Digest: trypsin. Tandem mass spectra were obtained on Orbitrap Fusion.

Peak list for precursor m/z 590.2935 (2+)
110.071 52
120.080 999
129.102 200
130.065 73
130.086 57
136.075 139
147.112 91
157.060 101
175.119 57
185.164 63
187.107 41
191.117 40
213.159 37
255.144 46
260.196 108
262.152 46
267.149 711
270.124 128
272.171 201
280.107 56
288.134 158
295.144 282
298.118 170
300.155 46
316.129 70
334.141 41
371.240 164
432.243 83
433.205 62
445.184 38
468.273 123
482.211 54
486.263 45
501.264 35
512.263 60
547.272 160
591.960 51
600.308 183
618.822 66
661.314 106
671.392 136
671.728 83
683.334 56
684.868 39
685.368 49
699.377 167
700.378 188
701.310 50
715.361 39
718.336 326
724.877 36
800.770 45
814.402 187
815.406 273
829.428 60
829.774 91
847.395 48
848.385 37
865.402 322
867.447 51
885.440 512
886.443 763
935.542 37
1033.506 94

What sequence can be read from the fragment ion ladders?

From precursor m/z 590.2935 and charge 2+, the neutral mass comes to 1178.572 Da.

y series, C-terminal residue first, counted from water plus a proton (19.018):
y1 175.119: +156.101 = R
y2 272.171: +97.052 = P
y3 371.240: +99.069 = V
y4 486.263: +115.023 = D
y5 600.308: +114.045 = N
y6 699.377: +99.069 = V
y7 814.402: +115.025 = D
y8 885.440: +71.038 = A
Taking the last y ion from MH+ leaves 294.14 = maybe F + F

Reading, N- to C-terminus: {294.14}ADVNDVPR (unresolved stretches are given as masses).

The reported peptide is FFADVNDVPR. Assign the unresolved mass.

294.14: FF, 294.137 by calculation
Whole peptide: calculated 1178.572 Da, measured 1178.572.

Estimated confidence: very high
Ions assigned: [(120.080, "Imm-F"), (267.149, "a2"), (885.440, "y8"), (295.144, "b2"), (272.171, "y2"), (814.402, "y7"), (600.308, "y5"), (699.377, "y6"), (371.240, "y3"), (433.205, "internal FADV"), (175.119, "y1"), (255.144, "y2-17"), (486.263, "y4"), (334.141, "internal FAD")]